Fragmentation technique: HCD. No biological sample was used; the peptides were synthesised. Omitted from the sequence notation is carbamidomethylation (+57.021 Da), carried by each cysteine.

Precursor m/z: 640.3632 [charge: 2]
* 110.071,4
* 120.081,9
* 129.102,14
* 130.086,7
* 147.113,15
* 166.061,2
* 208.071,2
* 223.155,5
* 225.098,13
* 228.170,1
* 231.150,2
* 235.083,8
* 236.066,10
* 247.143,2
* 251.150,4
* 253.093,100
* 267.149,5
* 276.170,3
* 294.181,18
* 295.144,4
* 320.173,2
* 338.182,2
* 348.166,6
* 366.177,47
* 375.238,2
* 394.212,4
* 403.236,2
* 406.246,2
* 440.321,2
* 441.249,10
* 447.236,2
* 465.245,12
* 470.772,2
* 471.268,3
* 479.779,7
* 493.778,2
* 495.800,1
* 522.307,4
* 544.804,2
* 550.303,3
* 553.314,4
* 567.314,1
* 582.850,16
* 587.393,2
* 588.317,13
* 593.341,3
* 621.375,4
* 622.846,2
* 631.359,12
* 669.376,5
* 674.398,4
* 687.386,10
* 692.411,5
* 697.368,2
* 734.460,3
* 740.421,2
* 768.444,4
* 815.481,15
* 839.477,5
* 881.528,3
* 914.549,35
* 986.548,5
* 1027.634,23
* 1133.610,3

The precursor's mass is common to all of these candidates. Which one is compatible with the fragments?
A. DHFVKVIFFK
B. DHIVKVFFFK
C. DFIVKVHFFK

B
Matching b and y ions: 11 for A, 19 for B and 10 for C.

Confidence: 0.99
Assignments: 110.071 (imm H), 120.081 (imm F), 129.102 (y1-H2O), 130.086 (y1-NH3), 147.113 (y1), 223.155 (internal HI-CO), 225.098 (a2), 228.170 (internal VK), 235.083 (b2-H2O), 247.143 (internal VF), 251.150 (internal HI), 253.093 (b2), 267.149 (internal FF-CO), 276.170 (y2-H2O), 294.181 (y2), 295.144 (internal FF), 338.182 (a3), 348.166 (b3-H2O), 366.177 (b3), 375.238 (internal KVF), 394.212 (internal VFF), 440.321 (internal IVKV), 441.249 (y3), 447.236 (b4-H2O), 465.245 (b4), 493.778 (b8(2+)), 522.307 (internal KVFF), 567.314 (b9(2+)), 582.850 (y9(2+)), 588.317 (y4), 593.341 (b5), 631.359 (prec-H2O(2+)), 674.398 (b6-H2O), 687.386 (y5), 692.411 (b6), 815.481 (y6), 839.477 (b7), 914.549 (y7), 986.548 (b8), 1027.634 (y8), 1133.610 (b9)